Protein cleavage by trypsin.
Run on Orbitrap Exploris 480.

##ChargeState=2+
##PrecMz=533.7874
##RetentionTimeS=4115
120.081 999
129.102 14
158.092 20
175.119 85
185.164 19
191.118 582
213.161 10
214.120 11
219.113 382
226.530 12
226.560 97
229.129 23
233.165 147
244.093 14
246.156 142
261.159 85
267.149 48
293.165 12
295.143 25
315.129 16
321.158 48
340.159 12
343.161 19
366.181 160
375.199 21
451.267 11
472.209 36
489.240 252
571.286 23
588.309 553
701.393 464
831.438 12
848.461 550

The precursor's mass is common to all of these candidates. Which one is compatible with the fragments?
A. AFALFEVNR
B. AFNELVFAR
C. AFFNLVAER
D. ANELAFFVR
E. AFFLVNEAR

E

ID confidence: 99%
Fragment matches: 175.119 -> y_1 +R, 246.156 -> y_2 +A, 375.199 -> y_3 +E, 489.240 -> y_4 +N, 588.309 -> y_5 +V, 701.393 -> y_6 +L, 848.461 -> y_7 +F, 219.113 -> b_2 +AF, 366.181 -> b_3 +F, 158.092 -> y_1-NH3, 229.129 -> y_2-NH3, 472.209 -> y_4-NH3, 571.286 -> y_5-NH3, 831.438 -> y_7-NH3, 191.118 -> a_2, 185.164 -> internal LV-CO, 213.161 -> internal LV, 214.120 -> internal VN, 233.165 -> internal FL-CO, 244.093 -> internal NE, 261.159 -> internal FL, 267.149 -> internal FF-CO, 295.143 -> internal FF, 315.129 -> internal NEA, 343.161 -> internal VNE, 120.081 -> imm. F